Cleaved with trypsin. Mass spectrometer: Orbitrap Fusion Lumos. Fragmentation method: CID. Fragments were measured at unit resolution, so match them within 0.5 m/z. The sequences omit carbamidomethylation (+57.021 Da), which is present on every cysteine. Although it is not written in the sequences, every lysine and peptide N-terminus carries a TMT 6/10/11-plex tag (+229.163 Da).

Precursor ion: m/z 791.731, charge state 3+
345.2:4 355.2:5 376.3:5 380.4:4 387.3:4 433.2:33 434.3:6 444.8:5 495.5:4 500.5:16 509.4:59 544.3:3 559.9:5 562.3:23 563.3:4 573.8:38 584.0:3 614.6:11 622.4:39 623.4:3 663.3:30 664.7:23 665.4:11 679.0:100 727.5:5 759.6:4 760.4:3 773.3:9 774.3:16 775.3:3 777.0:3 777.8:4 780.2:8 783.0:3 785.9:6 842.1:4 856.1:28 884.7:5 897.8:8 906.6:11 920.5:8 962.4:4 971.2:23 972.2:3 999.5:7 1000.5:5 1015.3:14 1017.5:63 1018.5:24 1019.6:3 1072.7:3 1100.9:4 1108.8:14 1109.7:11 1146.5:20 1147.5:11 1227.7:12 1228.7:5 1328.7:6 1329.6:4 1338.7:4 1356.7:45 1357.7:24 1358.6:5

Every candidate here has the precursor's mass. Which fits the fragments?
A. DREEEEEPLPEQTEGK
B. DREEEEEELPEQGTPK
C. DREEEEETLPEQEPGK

Which one? A, DREEEEEPLPEQTEGK.

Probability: 0.99
Ion assignments: y1 = 376.3 | y2 = 433.2 | y3 = 562.3 | y4 = 663.3 | y6 = 920.5 | y7 = 1017.5 | y9 = 1227.7 | y9²⁺ = 614.6 | y15²⁺ = 1015.3 | b1 = 345.2 | b4²⁺ = 380.4 | b5²⁺ = 444.8 | b7 = 1146.5 | b7²⁺ = 573.8 | b8²⁺ = 622.4 | b10²⁺ = 727.5 | b12²⁺ = 856.1 | b13²⁺ = 906.6 | b14²⁺ = 971.2 | y3-H2O = 544.3 | y5-NH3 = 774.3 | b11-H2O²⁺ = 783.0 | b6²⁺ or y7²⁺ = 509.4 | y10²⁺ or b9²⁺ = 679.0 | y10 or b9 = 1356.7 | y2 13C = 434.3 | y3 13C = 563.3 | y5-NH3 13C = 775.3 | y7 13C = 1018.5 | b7 13C = 1147.5 | y9 13C = 1228.7